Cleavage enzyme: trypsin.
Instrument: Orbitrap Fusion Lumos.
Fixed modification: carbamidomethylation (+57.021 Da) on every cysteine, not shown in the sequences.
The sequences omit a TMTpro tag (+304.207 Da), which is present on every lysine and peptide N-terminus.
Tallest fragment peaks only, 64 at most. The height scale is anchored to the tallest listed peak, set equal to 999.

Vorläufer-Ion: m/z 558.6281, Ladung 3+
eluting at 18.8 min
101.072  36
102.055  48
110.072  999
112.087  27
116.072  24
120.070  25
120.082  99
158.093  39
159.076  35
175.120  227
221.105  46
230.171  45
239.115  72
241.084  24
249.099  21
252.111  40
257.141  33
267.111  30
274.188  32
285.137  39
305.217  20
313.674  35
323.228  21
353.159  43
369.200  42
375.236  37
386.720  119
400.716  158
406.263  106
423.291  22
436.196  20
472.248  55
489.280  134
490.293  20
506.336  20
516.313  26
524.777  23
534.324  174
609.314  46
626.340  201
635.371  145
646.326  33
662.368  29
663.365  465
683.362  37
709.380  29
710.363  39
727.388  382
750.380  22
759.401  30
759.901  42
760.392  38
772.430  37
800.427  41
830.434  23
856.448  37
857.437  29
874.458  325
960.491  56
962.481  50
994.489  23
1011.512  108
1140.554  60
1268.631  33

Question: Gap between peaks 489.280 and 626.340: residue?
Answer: A difference of 137.060 is observed; it matches histidine (H), residue mass 137.059.

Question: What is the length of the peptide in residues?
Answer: Residue count: 11.

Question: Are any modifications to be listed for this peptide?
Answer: No modification to report.

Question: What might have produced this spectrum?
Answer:
1. TQEHFTHNTVR 99%

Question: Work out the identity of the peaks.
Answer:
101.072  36 imm(Q)
102.055  48 imm(E)
110.072  999 imm(H)
112.087  27 imm(R-NH3)
116.072  24 ?
120.070  25 ?
120.082  99 imm(F)
158.093  39 y1-NH3
159.076  35 ?
175.120  227 y1
221.105  46 internal-TH-H2O
230.171  45 ?
239.115  72 internal-TH
241.084  24 ?
249.099  21 internal-EH-H2O
252.111  40 internal-HN
257.141  33 internal-HF-CO
267.111  30 internal-EH
274.188  32 y2
285.137  39 internal-HF
305.217  20 intact tag
313.674  35 y5(2+)
323.228  21 ?
353.159  43 internal-THN
369.200  42 ?
375.236  37 y3
386.720  119 ?
400.716  158 b4(2+)
406.263  106 b1
423.291  22 ?
436.196  20 ?
472.248  55 y4-NH3
489.280  134 y4
490.293  20 ?
506.336  20 ?
516.313  26 b2-H2O
524.777  23 b6(2+)
534.324  174 b2
609.314  46 y5-NH3
626.340  201 y5
635.371  145 a3
646.326  33 ?
662.368  29 ?
663.365  465 b3
683.362  37 ?
709.380  29 y6-H2O
710.363  39 y6-NH3
727.388  382 y6
750.380  22 b10(2+)
759.401  30 ?
759.901  42 ?
760.392  38 ?
772.430  37 a4
800.427  41 b4
830.434  23 ?
856.448  37 y7-H2O
857.437  29 y7-NH3
874.458  325 y7
960.491  56 ?
962.481  50 ?
994.489  23 y8-NH3
1011.512  108 y8
1140.554  60 y9
1268.631  33 y10